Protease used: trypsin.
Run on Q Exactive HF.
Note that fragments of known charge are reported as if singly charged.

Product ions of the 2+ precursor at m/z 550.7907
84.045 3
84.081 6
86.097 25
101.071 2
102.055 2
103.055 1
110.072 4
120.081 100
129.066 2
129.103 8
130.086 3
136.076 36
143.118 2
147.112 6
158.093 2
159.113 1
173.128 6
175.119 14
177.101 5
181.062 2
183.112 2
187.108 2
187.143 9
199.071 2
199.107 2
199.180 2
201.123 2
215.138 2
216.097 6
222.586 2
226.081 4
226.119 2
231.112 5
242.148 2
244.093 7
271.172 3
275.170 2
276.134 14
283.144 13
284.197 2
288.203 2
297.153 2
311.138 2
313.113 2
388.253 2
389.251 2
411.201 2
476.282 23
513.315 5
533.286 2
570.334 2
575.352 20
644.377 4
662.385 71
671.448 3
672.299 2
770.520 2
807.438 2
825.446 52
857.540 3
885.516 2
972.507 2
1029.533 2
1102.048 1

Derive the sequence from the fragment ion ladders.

Taking the precursor at m/z 550.7907 with its charge of 2+, we get a neutral mass of 1099.567 Da.

y series, read from the C-terminus, starting from water plus a proton (19.018):
y1 175.119: +156.101 = R
y2 288.203: +113.084 = L/I
y3 389.251: +101.048 = T
y4 476.282: +87.031 = S
y5 575.352: +99.070 = V
y6 662.385: +87.033 = S
y7 825.446: +163.061 = Y
y8 972.507: +147.061 = F
y9 1029.533: +57.026 = G
From the last y ion to the whole peptide (MH+): 71.04 = A

b ladder, read from the N-terminal end, beginning with a proton (1.007):
b ion 129.066: +128.059 = a mass that would fit Q, or A + G
b ion 276.134: +147.068 = F

AGFYSVSTLR matches; calculated mass 1099.566 Da. Telling L from I takes more than these masses.

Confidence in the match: 99%
Labelled peaks:
120.081 imm. F
662.385 y6
825.446 y7
136.076 imm. Y
86.097 imm. L/I
476.282 y4
575.352 y5
175.119 y1
276.134 b3
283.144 int(FY-28)
187.143 int(TL-28)
644.377 y6-18
972.507 y8
389.251 y3
158.093 y1-17
129.066 b2
1029.533 y9
807.438 y7-18
311.138 int(FY)
101.071 a2
187.108 int(SV)
288.203 y2
215.138 int(TL)
159.113 int(SV-28)